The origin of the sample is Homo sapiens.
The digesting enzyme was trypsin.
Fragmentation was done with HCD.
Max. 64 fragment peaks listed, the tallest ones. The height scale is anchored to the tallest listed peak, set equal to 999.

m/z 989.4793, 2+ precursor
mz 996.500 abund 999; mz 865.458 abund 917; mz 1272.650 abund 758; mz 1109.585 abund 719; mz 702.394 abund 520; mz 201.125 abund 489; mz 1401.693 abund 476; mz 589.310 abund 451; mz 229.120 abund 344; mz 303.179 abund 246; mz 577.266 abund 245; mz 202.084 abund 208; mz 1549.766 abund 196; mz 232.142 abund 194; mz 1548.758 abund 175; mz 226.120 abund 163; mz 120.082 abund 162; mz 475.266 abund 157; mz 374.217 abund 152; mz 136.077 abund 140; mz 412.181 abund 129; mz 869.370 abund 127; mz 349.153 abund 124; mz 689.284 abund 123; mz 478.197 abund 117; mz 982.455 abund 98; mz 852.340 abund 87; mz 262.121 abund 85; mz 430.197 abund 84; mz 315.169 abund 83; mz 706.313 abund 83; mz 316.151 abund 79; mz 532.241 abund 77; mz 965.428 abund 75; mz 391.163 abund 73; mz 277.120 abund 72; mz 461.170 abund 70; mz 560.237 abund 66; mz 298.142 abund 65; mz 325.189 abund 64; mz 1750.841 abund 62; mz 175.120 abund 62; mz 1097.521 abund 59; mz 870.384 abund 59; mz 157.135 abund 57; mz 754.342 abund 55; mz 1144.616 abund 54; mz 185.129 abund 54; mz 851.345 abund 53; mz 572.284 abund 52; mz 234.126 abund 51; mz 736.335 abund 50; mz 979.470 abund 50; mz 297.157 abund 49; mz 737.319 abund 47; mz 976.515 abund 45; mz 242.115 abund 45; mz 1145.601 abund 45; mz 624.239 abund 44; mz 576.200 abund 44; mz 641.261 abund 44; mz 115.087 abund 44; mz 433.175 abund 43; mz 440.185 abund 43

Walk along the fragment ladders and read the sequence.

The precursor, m/z 989.4793 with charge state 2+, has neutral mass 1976.944 Da.

Reading the y ions from the C-terminus, with water plus a proton (19.018) as the start:
y1 175.120: +156.102 = R
y2 232.142: +57.022 = G
y3 303.179: +71.037 = A
y4 374.217: +71.038 = A
y5 475.266: +101.049 = T
y6 589.310: +114.044 = N
y7 702.394: +113.084 = L/I
y8 865.458: +163.064 = Y
y9 996.500: +131.042 = M
y10 1109.585: +113.085 = L/I
y11 1272.650: +163.065 = Y
y12 1401.693: +129.043 = E
y13 1548.758: +147.065 = F
Final y -> MH+: 429.19 = an unresolved gap

The b-ion series, read from the N-terminus, with a start of 1.007 (one proton):
b2 229.120: +228.113 = maybe D + L/I, or E + V, or M + P; order not shown
b3 316.151: +87.031 = S
b4 430.197: +114.046 = N
b5 577.266: +147.069 = F
b6 706.313: +129.047 = E
b7 869.370: +163.057 = Y
b8 982.455: +113.085 = L/I

That gives (228.113 Da)SNFEYLMYLNTAAGR; these steps do not settle the rest. L = Leu or Ile.

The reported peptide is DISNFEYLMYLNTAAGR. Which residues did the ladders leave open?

DI weighs 228.111, for the gap of 228.113.
Total: 1976.930 Da calculated, 1976.944 Da from the precursor.

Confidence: 0.99
Explained peaks:
120.082: Imm-F
136.077: Imm-Y
175.120: y1
201.125: a2
202.084: int. SN
229.120: b2
232.142: y2
234.126: int. NF-CO
262.121: int. NF
277.120: int. FE
297.157: int. ISN-H2O
298.142: b3-H2O
303.179: y3
315.169: int. ISN
316.151: b3
349.153: int. SNF
374.217: y4
391.163: int. NFE
412.181: b4-H2O
430.197: b4
440.185: int. FEY
475.266: y5
478.197: int. SNFE
560.237: b5-NH3
572.284: y6-NH3
577.266: b5
589.310: y6
689.284: b6-NH3
702.394: y7
706.313: b6
852.340: b7-NH3
865.458: y8
869.370: b7
965.428: b8-NH3
979.470: y9-NH3
982.455: b8
996.500: y9
1109.585: y10
1272.650: y11
1401.693: y12
1548.758: y13
1549.766: y13 isotope